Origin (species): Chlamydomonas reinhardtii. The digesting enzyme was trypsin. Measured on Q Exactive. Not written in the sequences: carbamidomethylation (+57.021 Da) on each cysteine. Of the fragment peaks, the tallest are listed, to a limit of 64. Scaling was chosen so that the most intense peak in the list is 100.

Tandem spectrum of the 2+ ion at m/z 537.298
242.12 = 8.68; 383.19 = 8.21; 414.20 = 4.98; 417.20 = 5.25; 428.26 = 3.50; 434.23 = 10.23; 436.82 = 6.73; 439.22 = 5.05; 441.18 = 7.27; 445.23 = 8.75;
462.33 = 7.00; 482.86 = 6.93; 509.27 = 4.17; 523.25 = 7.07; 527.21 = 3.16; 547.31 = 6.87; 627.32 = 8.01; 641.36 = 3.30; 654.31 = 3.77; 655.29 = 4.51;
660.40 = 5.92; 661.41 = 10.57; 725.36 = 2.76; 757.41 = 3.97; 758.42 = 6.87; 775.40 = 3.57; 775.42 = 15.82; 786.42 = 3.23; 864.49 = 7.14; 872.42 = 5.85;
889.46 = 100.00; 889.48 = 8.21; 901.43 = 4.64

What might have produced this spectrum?
AINDLLDTAK [99%]

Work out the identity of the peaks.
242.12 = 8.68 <n/a>; 383.19 = 8.21 <n/a>; 414.20 = 4.98 <b4+>; 417.20 = 5.25 <n/a>; 428.26 = 3.50 <n/a>; 434.23 = 10.23 <n/a>; 436.82 = 6.73 <n/a>; 439.22 = 5.05 <n/a>; 441.18 = 7.27 <n/a>; 445.23 = 8.75 <y8++>;
462.33 = 7.00 <n/a>; 482.86 = 6.93 <n/a>; 509.27 = 4.17 <b5-H2O+>; 523.25 = 7.07 <n/a>; 527.21 = 3.16 <n/a>; 547.31 = 6.87 <y5+>; 627.32 = 8.01 <n/a>; 641.36 = 3.30 <n/a>; 654.31 = 3.77 <n/a>; 655.29 = 4.51 <n/a>;
660.40 = 5.92 <y6+>; 661.41 = 10.57 <n/a>; 725.36 = 2.76 <n/a>; 757.41 = 3.97 <y7-H2O+>; 758.42 = 6.87 <n/a>; 775.40 = 3.57 <n/a>; 775.42 = 15.82 <y7+>; 786.42 = 3.23 <n/a>; 864.49 = 7.14 <n/a>; 872.42 = 5.85 <n/a>;
889.46 = 100.00 <y8+>; 889.48 = 8.21 <n/a>; 901.43 = 4.64 <n/a>

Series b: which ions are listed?
b4.